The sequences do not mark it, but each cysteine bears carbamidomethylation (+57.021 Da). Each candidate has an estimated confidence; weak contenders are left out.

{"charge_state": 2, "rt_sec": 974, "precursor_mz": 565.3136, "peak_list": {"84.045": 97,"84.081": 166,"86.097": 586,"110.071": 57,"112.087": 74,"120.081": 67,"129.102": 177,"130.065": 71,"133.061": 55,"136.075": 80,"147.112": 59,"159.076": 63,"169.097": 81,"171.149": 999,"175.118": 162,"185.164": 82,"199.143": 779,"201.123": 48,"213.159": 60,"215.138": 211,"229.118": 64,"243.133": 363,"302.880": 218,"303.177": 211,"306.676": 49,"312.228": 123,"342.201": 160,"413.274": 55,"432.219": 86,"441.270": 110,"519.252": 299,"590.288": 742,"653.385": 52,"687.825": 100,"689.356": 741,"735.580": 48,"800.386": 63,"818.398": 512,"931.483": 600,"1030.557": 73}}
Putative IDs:
- VVLEVASEAGR, 0.99
Modified residues: none; Calculated mass: 1128.6139 Da; Bonds covered: 9 of 10; Observed mass: 1128.613 Da; Stretches of unproven order: A9-G10
Fragment matches: 175.118 y1 | 303.177 y3 | 432.219 y4 | 519.252 y5 | 590.288 y6 | 689.356 y7 | 818.398 y8 | 931.483 y9 | 1030.557 y10 | 199.143 b2 | 312.228 b3 | 441.270 b4 | 800.386 y8-H2O | 171.149 a2 | 413.274 a4 | 159.076 int(AS) | 185.164 int(VL-CO) | 201.123 int(EV-CO) | 213.159 int(VL) | 215.138 int(LE-CO) | 229.118 int(EV) | 243.133 int(LE) | 342.201 int(VLE) | 84.045 immonium E-H2O | 86.097 immonium L/I | 112.087 immonium R-NH3

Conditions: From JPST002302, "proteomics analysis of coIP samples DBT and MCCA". Sample: Mus musculus. The sample: genotype: wild type; treatment: IgG control pull-down. The digesting enzyme was trypsin. Instrument: Q Exactive; fragmentation: HCD.